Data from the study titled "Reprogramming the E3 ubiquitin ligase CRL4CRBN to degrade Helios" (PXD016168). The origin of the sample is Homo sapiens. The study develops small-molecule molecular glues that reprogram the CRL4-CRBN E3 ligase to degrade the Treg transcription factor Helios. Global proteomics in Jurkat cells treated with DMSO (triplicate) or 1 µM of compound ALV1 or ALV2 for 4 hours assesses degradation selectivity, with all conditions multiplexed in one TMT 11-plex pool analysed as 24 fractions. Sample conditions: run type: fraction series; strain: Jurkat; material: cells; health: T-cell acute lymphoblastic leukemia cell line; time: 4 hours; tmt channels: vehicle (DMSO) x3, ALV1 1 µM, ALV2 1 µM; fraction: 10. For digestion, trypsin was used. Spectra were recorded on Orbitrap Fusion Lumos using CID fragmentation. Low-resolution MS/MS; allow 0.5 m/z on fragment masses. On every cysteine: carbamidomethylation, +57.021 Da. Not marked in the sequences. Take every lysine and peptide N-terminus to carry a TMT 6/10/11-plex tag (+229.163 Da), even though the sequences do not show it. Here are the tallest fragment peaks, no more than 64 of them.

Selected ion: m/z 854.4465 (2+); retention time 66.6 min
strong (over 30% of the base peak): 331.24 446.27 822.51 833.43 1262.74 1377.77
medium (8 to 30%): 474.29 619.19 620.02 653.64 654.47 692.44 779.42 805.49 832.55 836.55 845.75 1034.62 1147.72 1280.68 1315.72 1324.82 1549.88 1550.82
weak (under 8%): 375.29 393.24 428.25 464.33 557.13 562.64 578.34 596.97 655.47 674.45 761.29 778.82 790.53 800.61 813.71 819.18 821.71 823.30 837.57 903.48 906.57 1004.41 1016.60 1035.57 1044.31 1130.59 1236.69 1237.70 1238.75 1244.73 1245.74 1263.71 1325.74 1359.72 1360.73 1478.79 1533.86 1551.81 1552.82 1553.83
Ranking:
#1 YANNLTQLDN(deam)GVR | 0.99
Modified residues: deamidation on N10
Formula: C70[13C]4H119N20[15N]O25
Share of listed intensity explained: 50%
Backbone bonds with an ion: 11 of 12
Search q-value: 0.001
From protein: Ubiquitin carboxyl-terminal hydrolase 13 (USP13, Q92995)
Protein positions: 191-203
Residues the ladder does not order: G11-V12
Labelled peaks:
| m/z | ion |
|---|---|
| 331.24 | y3 |
| 393.24 | b1 |
| 428.25 | y4-H2O |
| 446.27 | y4 |
| 464.33 | b2 |
| 578.34 | b3 |
| 692.44 | b4 |
| 805.49 | b5 |
| 845.75 | precursor-H2O++ |
| 903.48 | y8 |
| 906.57 | b6 |
| 1034.62 | b7 |
| 1035.57 | b7 13C |
| 1147.72 | b8 |
| 1262.74 | b9 |
| 1263.71 | b9 13C |
| 1315.72 | y12 |
| 1359.72 | b10-H2O |
| 1360.73 | b10-NH3 |
| 1377.77 | b10 |
| 1533.86 | b12 |